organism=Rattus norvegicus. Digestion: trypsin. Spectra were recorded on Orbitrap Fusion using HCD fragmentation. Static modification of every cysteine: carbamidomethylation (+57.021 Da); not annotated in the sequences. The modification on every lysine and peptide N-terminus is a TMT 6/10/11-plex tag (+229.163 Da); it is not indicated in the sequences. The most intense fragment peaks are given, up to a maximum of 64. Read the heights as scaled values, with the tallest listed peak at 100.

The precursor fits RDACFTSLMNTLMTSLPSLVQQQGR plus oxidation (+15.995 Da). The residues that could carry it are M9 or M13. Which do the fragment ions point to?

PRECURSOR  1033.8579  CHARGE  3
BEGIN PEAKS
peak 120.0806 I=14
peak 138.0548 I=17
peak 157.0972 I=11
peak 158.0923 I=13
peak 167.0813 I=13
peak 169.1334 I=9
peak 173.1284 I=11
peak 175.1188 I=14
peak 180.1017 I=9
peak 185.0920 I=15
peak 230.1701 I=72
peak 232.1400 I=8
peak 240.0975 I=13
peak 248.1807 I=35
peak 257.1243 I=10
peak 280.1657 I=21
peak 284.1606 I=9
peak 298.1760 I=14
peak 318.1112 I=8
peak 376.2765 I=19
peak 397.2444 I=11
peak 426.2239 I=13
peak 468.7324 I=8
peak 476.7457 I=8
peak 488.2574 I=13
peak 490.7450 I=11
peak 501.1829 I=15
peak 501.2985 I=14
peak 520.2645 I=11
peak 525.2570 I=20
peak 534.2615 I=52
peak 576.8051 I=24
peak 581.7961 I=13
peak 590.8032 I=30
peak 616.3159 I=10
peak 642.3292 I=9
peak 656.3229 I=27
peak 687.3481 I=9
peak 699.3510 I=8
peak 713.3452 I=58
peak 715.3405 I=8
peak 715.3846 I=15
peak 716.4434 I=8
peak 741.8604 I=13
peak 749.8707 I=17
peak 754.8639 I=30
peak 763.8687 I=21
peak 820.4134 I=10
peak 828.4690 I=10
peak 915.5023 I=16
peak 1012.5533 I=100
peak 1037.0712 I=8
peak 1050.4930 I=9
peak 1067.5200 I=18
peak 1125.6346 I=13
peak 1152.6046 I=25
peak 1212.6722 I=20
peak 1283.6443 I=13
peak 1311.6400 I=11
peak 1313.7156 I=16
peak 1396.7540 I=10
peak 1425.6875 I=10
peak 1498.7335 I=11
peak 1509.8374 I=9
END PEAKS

Modification at M13 explains b9^2 at 656.3229, b10^2 at 713.3452 and b11^2 at 763.8687; modification at M9 does not. The site of modification is M13; the peptide is RDACFTSLMNTLM[Oxidation]TSLPSLVQQQGR.

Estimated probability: 99%
Marked peaks: 1012.5533 (y9); 230.1701 (cleaved tag); 713.3452 (b10^2); 534.2615 (b7^2); 590.8032 (b8^2); 754.8639 (b11-18^2); 656.3229 (b9^2); 280.1657 (internal SLP-18); 763.8687 (b11^2); 1212.6722 (y11); 525.2570 (b7-18^2); 1067.5200 (b7); 915.5023 (y8); 1313.7156 (y12); 715.3846 (y6); 185.0920 (internal PS); 298.1760 (internal SLP); 120.0806 (imm(F)); 175.1188 (y1); 501.2985 (b2); 158.0923 (y1-17); 1125.6346 (y10); 1283.6443 (a9); 167.0813 (internal PS-18); 581.7961 (b8-18^2); 488.2574 (y4); 490.7450 (b6^2); 1311.6400 (b9); 397.2444 (internal PSLV); 157.0972 (internal PS-28); 820.4134 (b12^2); 616.3159 (y5); 828.4690 (y7); 1396.7540 (y13-64); 1425.6875 (b10); 257.1243 (internal QQ); 1509.8374 (y14-64); 1050.4930 (b7-17); 715.3405 (b4-17); 232.1400 (y2)